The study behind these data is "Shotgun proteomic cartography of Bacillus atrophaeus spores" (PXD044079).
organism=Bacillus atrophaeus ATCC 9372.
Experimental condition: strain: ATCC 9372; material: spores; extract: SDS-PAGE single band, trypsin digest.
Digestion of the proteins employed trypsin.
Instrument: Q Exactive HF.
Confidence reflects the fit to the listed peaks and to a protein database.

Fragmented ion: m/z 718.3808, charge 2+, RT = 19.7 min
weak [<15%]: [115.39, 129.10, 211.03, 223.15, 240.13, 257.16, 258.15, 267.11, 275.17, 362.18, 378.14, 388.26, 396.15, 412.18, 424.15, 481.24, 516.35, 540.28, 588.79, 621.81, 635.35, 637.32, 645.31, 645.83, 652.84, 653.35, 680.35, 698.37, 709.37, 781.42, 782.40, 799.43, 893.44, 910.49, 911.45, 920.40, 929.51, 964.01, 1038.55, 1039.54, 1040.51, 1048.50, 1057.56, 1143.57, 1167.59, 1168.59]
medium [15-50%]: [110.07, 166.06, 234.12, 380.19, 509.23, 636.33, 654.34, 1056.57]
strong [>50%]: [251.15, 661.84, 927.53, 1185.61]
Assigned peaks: 251.15 [b(2)], 1185.61 [y(10)], 661.84 [y(11)++], 927.53 [y(8)], 380.19 [b(3)], 509.23 [b(4)], 636.33 [b(11)-H2O++], 1056.57 [y(9)], 110.07 [Imm-H], 223.15 [a(2)], 267.11 [HE internal], 388.26 [y(3)], 516.35 [y(4)], 258.15 [y(2)-NH3], 1168.59 [y(10)-NH3], 396.15 [HEE internal], 920.40 [b(8)], 129.10 [y(1)-H2O], 1038.55 [y(9)-H2O], 275.17 [y(2)], 1048.50 [b(9)], 709.37 [precursor-H2O++], 652.84 [y(11)-H2O++], 1039.54 [y(9)-NH3], 378.14 [HEE-H2O internal], 257.16 [y(2)-H2O], 412.18 [EPNA internal], 481.24 [a(4)], 910.49 [y(8)-NH3], 362.18 [b(3)-H2O]
Leading candidate: IHEEPNAEKLQK
Reliability: 0.99
Modifications: none
Chemical formula: C62H102N18O21
Theoretical neutral mass: 1434.7467 Da
Bond coverage: 7 of 11
Organism: Bacillus atrophaeus